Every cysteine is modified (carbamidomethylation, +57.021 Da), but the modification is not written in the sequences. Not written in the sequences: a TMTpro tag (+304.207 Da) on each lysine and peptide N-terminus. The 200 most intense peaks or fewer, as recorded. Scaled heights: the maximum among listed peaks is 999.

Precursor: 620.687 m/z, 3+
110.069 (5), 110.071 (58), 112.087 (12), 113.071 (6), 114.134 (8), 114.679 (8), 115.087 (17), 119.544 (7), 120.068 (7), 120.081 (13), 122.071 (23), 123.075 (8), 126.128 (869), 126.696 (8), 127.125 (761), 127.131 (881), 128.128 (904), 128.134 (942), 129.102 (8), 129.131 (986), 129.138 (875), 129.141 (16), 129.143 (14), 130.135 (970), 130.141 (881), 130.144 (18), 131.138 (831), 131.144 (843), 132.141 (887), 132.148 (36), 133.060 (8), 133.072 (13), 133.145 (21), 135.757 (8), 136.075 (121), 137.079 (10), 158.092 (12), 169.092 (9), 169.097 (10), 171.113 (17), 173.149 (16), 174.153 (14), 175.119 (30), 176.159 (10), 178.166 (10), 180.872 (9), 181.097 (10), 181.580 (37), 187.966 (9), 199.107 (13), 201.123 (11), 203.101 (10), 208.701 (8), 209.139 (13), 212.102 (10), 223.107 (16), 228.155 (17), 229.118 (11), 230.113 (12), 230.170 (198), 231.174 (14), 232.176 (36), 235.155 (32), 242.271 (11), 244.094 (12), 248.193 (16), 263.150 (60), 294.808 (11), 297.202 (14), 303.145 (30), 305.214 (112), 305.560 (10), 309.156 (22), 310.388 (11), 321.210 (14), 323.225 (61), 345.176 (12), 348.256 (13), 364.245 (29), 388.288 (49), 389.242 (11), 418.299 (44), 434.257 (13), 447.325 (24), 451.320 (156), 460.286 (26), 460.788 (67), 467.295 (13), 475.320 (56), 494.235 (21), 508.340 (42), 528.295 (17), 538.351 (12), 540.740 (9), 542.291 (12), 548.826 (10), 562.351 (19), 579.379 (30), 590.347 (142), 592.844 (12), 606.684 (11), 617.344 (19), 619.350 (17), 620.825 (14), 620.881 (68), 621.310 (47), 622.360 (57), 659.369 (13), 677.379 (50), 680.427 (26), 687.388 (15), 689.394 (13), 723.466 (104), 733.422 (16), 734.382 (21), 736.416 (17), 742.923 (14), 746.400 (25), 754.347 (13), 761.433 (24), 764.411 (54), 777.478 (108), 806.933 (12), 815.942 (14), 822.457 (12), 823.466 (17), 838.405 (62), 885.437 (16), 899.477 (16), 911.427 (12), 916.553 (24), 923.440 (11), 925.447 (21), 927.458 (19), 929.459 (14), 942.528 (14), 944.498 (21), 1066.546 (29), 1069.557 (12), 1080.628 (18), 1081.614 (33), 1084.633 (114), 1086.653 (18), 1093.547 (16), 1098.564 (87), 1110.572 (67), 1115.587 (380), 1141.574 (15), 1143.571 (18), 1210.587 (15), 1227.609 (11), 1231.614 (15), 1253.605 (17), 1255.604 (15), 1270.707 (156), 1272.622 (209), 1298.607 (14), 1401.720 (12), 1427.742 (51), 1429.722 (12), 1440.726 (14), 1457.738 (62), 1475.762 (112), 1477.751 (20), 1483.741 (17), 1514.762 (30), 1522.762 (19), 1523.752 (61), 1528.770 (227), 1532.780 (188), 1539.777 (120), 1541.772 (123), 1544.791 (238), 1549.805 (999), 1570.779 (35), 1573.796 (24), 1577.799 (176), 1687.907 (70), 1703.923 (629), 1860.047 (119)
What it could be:
1. GIDSSYRPTQK | 90%
Calculated monoisotopic mass: 1859.0398 Da | Cleavages seen: 9 of 10 | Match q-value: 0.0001 | Species: Mus musculus | Precursor neutral mass: 1859.039 Da | Stretches of unproven order: G1-I2
Fragment matches:
112.087	Imm-R-NH3
126.128	reporter ion
127.125	reporter ion
127.131	reporter ion
128.128	reporter ion
128.134	reporter ion
129.131	reporter ion
129.138	reporter ion
129.141	reporter ion
129.143	reporter ion
130.135	reporter ion
130.141	reporter ion
130.144	reporter ion
131.138	reporter ion
131.144	reporter ion
132.141	reporter ion
132.148	reporter ion
133.145	reporter ion
136.075	Imm-Y
137.079	Imm-Y M+1
305.214	cleaved tag
389.242	y4(2+)
447.325	a2
451.320	y1
467.295	y5(2+)
475.320	b2
542.291	b7(2+)
548.826	y6(2+)
562.351	a3
579.379	y2
590.347	b3
659.369	b4-H2O
677.379	b4
680.427	y3
736.416	a5
746.400	b5-H2O
764.411	b5
777.478	y4
916.553	y5-NH3
1066.546	b7-NH3
1270.707	y8
1860.047	parent

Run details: The sample comes from Mus musculus. Conditions of this sample: material: chondrocytes; extract: total protein (unenriched); fraction: 07. Proteins were digested with trypsin. Measurements were performed with Orbitrap Fusion Lumos as the instrument.